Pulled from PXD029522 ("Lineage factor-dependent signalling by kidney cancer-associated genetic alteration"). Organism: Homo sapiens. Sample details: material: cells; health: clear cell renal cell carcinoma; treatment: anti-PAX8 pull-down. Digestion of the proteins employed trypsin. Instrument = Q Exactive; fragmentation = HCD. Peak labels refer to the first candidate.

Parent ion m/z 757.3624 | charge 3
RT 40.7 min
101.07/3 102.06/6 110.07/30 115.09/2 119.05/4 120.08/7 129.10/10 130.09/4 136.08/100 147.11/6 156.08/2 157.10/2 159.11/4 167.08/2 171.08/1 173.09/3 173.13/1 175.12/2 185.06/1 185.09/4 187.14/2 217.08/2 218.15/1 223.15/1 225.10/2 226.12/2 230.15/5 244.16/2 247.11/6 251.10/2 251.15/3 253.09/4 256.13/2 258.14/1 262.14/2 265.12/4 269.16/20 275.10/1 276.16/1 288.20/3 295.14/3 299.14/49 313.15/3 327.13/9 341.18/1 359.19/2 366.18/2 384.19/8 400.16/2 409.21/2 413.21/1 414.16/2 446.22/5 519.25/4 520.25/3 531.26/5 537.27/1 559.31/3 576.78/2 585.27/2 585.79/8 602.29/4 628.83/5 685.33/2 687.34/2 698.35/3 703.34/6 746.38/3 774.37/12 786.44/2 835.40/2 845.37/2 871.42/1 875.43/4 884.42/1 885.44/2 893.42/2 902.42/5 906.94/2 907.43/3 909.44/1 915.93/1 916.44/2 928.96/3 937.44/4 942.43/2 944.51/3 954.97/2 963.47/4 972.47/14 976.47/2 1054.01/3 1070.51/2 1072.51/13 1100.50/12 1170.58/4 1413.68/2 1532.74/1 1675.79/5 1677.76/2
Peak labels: Y immonium at 136.08 | a2 at 299.14 | H immonium at 110.07 | y2 at 269.16 | y19++ at 972.47 | a10 at 1072.51 | b10 at 1100.50 | y7 at 774.37 | b2 at 327.13 | y3 at 384.19 | y11++ at 585.79 | F immonium at 120.08 | y6 at 703.34 | y4 at 531.26 | y11 at 1170.58 | y5 at 602.29 | y19-H2O++ at 963.47 | internal-PS at 185.09 | internal-DH at 253.09 | y8 at 875.43 | y2-H2O at 251.15 | y18++ at 928.96 | internal-TA at 173.09 | y20++ at 1054.01 | internal-DH-CO at 225.10 | y9 at 976.47 | y11-H2O++ at 576.78 | b7 at 845.37 | internal-PSA at 256.13 | internal-PS-CO at 157.10 | b3 at 414.16 | y6-H2O at 685.33 | y17++ at 885.44 | internal-PS-H2O at 167.08 | b8 at 942.43 | y3-H2O at 366.18 | internal-FDH at 400.16 | internal-YS at 251.10 | y10++ at 537.27
First choice: YYSSTSRPSAPPTTATAFDHL (99%)
PTMs: none
Elemental formula: C101H148N26O34
Monoisotopic mass: 2269.0651 Da
Bonds covered: 16 of 20
Protein: Paired box protein Pax-8 (PAX8, Q06710)
Position in protein: 430-450
Species: Homo sapiens
Termini: one end was not made by the enzyme
Order not fixed by the main ion series: T5-R7, S9-A10, H20-L21